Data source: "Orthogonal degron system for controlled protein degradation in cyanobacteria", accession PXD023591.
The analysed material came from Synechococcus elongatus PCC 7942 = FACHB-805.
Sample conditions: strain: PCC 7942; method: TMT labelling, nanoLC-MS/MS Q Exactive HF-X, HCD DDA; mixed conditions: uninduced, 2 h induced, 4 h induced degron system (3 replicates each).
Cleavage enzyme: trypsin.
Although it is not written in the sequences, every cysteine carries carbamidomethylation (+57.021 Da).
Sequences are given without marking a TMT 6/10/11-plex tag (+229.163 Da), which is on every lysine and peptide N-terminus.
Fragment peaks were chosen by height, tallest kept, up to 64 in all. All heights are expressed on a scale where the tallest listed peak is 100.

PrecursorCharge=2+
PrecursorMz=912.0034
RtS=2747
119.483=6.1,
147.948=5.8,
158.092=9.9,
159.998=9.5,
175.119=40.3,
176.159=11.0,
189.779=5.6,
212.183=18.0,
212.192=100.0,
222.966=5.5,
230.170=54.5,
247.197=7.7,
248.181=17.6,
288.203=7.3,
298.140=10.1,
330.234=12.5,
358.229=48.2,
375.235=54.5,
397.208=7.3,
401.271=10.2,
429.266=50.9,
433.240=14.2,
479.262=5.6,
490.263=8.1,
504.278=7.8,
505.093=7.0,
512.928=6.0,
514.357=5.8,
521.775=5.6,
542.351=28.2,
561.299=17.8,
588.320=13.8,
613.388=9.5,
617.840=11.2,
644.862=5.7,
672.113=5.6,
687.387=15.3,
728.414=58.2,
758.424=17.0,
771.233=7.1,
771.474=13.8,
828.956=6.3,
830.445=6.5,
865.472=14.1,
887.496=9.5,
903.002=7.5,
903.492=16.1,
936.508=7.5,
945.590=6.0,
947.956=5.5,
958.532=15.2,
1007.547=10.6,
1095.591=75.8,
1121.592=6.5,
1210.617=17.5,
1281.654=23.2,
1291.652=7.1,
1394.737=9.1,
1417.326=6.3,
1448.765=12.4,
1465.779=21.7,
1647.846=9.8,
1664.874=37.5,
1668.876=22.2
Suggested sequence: QAIADHAANLVDTVR
Confidence: secure
Mods: only the fixed ones
Chemical formula: C75[13C]4H132N23[15N]O25
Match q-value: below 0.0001
Measured neutral mass: 1821.992 Da
Peaks accounted for:
158.092: y1-NH3
175.119: y1
230.170: cleaved tag
330.234: a1
358.229: b1
375.235: y3
401.271: a2
429.266: b2
490.263: y4
504.278: b8++
514.357: a3
542.351: b3
561.299: b9++
613.388: b4
617.840: b10++
728.414: b5
865.472: b6
887.496: y8
903.002: precursor-H2O++
903.492: precursor-NH3++
936.508: b7
958.532: y9
1007.547: b8
1095.591: y10
1121.592: b9
1210.617: y11
1281.654: y12
1394.737: y13
1448.765: b12
1465.779: y14